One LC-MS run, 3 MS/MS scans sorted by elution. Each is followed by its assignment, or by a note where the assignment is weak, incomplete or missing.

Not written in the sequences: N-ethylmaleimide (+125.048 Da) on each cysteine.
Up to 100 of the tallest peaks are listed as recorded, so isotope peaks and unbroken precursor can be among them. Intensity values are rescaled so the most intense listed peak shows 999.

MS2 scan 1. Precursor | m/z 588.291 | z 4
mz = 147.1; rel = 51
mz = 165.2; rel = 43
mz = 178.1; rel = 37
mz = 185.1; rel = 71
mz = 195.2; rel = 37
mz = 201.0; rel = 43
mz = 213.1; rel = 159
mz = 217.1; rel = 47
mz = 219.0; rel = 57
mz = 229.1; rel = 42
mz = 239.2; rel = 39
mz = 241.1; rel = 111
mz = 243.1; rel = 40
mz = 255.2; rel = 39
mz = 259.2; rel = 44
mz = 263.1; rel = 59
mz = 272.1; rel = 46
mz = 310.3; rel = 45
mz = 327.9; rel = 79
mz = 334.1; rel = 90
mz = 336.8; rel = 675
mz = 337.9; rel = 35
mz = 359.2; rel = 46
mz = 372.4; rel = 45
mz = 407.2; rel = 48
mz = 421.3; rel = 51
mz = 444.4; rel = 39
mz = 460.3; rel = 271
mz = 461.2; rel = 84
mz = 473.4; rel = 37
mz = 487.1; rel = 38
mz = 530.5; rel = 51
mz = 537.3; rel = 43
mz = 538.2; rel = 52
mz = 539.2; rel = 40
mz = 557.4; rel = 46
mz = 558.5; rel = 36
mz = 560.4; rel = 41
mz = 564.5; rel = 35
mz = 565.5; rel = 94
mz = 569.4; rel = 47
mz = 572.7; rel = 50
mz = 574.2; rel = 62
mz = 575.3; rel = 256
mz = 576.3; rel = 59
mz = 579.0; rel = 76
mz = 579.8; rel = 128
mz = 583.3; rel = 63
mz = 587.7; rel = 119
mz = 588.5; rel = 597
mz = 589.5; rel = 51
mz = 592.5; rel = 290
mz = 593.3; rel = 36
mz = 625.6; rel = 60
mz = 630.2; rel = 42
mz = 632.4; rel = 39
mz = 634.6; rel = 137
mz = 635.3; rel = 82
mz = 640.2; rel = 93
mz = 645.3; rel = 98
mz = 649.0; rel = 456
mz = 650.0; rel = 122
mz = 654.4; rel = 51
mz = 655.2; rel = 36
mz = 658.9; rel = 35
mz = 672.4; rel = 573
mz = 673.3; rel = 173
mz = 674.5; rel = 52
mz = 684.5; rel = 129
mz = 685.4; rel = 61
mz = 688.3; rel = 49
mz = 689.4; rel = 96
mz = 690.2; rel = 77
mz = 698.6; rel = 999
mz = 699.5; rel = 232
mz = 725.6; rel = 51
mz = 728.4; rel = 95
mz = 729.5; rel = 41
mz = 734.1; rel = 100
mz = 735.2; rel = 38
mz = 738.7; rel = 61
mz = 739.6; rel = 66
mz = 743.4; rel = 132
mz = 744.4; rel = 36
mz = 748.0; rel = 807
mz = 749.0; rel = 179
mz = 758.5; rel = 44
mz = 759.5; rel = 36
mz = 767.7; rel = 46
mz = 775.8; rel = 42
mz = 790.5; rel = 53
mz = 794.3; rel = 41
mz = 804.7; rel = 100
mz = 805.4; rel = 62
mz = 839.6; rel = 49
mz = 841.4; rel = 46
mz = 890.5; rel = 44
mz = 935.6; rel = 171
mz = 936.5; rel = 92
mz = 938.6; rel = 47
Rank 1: [Acetyl]-SGYHQSASEHGLVVIAPDTSPR (0.80)
Precursor neutral mass: 2349.135 Da
Identified fragments: {"698.6": "b13++", "748.0": "b14++", "336.8": "y6++", "672.4": "y6", "649.0": "b12++", "592.5": "b11++", "460.3": "y4", "575.3": "y5", "673.3": "y6 iso1", "743.4": "y7", "804.7": "b15++", "689.4": "b13-H2O++", "461.2": "y4 iso1", "576.3": "y5 iso1", "359.2": "y3", "744.4": "y7 iso1"}

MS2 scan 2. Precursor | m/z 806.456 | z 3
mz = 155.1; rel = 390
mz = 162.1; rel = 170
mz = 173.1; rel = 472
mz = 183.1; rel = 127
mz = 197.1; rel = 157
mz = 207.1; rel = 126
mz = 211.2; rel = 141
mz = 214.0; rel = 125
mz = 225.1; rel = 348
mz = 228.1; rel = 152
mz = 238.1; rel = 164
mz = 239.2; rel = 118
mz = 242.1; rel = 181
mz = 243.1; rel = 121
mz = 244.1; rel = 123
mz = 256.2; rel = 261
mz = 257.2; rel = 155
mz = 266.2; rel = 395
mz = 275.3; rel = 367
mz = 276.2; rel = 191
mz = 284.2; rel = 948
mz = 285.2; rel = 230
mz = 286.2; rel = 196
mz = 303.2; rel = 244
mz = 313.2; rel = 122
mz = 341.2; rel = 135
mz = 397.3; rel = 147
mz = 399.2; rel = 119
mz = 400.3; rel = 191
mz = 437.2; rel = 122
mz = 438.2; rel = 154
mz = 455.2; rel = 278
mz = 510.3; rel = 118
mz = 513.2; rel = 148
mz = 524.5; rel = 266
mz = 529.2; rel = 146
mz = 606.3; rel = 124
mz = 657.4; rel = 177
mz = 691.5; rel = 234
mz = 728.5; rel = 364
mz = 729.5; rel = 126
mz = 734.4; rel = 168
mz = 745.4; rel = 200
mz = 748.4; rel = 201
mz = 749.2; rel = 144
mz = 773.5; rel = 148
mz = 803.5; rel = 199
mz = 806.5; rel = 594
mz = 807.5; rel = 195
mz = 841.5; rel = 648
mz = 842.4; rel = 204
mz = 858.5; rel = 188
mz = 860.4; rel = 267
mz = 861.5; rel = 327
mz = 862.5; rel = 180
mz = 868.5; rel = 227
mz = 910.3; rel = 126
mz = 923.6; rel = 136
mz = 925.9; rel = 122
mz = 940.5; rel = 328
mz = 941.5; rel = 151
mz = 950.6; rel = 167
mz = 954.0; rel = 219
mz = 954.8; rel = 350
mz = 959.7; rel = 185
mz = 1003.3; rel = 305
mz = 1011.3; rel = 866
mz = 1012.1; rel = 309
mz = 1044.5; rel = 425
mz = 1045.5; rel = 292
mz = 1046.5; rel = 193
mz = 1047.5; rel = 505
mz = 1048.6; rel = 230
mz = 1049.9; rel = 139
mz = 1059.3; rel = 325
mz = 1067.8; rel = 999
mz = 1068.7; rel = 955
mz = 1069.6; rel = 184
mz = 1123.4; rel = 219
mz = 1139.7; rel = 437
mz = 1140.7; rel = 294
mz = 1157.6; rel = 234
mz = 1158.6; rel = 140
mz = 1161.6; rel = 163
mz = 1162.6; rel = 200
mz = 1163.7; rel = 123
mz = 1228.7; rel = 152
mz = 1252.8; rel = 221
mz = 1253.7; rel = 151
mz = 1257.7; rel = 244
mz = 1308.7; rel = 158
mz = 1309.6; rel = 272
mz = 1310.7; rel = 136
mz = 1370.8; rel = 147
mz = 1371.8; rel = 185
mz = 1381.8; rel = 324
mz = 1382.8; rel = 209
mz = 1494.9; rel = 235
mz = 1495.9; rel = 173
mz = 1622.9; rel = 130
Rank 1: [Acetyl]-LQLNGNLQLELAQVLAQERPK (0.75)
Precursor neutral mass: 2416.346 Da
Identified fragments: {"1067.8": "y19++", "1068.7": "y9", "284.2": "b2", "1011.3": "y18++", "841.5": "y7", "1139.7": "y10", "266.2": "b2-H2O", "728.5": "y6", "940.5": "y8", "1381.8": "y12", "1140.7": "y10 iso1", "1494.9": "y13", "691.5": "y12++", "868.5": "y15++", "1252.8": "y11", "954.0": "y17++", "1382.8": "y12 iso1", "842.4": "y7 iso1", "400.3": "y3", "1069.6": "y9 iso1", "657.4": "y5", "1495.9": "y13 iso1", "941.5": "y8 iso1", "1253.7": "y11 iso1", "397.3": "b3", "529.2": "y4", "923.6": "b8 or y8-NH3", "1622.9": "y14", "729.5": "y6 iso1", "244.1": "y2", "925.9": "y16++"}

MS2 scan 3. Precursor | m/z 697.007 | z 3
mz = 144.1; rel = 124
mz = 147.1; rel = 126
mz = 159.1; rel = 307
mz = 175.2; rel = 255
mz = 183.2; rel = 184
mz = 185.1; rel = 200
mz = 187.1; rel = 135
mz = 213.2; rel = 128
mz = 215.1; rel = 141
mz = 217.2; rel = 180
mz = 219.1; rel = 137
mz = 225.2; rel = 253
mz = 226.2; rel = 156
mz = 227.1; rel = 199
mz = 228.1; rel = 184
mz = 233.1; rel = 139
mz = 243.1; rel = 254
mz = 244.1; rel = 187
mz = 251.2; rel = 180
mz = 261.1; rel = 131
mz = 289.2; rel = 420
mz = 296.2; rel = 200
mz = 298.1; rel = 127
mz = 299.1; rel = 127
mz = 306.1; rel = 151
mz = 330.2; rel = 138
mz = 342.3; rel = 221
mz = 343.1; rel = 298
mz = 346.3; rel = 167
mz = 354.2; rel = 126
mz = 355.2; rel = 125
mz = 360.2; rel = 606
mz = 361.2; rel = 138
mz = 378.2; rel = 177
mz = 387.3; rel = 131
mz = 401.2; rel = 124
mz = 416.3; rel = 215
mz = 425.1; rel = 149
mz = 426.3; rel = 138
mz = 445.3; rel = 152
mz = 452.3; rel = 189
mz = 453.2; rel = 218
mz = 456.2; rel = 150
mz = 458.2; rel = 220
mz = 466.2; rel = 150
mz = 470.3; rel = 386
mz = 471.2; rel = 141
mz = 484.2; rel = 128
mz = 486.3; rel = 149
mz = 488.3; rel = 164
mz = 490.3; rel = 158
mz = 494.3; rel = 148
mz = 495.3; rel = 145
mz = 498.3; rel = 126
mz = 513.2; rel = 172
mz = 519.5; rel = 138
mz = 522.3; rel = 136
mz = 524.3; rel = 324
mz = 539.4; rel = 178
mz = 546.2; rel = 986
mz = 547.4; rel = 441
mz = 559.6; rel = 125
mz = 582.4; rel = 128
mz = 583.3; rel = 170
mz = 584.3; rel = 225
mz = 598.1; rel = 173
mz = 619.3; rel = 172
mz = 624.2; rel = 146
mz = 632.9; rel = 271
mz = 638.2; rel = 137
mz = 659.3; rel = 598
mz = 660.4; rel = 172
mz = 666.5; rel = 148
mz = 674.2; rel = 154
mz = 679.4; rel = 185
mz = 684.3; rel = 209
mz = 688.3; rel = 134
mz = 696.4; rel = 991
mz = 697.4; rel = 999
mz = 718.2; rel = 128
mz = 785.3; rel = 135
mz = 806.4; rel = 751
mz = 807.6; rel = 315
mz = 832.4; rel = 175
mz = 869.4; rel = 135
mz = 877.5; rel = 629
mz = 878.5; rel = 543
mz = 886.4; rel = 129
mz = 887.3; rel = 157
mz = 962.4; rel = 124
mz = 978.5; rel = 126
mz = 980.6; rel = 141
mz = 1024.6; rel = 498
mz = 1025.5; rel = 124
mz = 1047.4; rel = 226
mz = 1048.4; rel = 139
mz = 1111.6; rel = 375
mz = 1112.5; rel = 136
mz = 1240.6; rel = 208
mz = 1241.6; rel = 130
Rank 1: [Acetyl]-LSASSLTM[Oxidation]ESFAFLWAGGR (0.80)
Precursor neutral mass: 2087.999 Da
Identified fragments: {"546.2": "y5", "806.4": "y7", "877.5": "y8", "360.2": "y4", "659.3": "y6", "1024.6": "y9", "547.4": "y5 iso1", "289.2": "y3", "470.3": "b5-H2O", "1111.6": "y10", "524.3": "b10-H2O++", "807.6": "y7 iso1", "159.1": "imm W", "175.2": "y1", "243.1": "b2", "1240.6": "y11", "296.2": "b3-H2O", "660.4": "y6 iso1", "583.3": "b6-H2O", "488.3": "b5", "471.2": "b5-H2O iso1", "215.1": "a2 or y2-NH3", "361.2": "y4 iso1", "1112.5": "y10 iso1", "1241.6": "y11 iso1", "978.5": "b9", "401.2": "b4", "1025.5": "y9 iso1"}

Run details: Organisms in this study: Homo sapiens and Mus musculus. The study asks whether disrupting selenocysteine metabolism upstream of GPX4 drives oxidative cell death, measuring protein S-cysteinylation. PSTK-knockout human HT-1080 cells and Txnrd1-knockout mouse Pfa1 cells were treated with or without buthionine sulfoximine to deplete glutathione, in the presence of liproxstatin-1, and cysteinylated, NEM-capped and unmodified cysteines were quantified in the same run. In situ TCA precipitation, lysis with NEM thiol blocking, acetone re-precipitation, in-gel trypsin digestion; C18 nanoLC 130-min gradient, Orbitrap Fusion Lumos with FAIMS (-40/-55/-70 V), DDA with HCD and ion-trap MS2. Sample conditions: extract: in-gel tryptic digest. Enzyme: trypsin. Fragmentation: HCD; instrument: Orbitrap Fusion Lumos. MS2 resolution: low (0.5 m/z tolerance).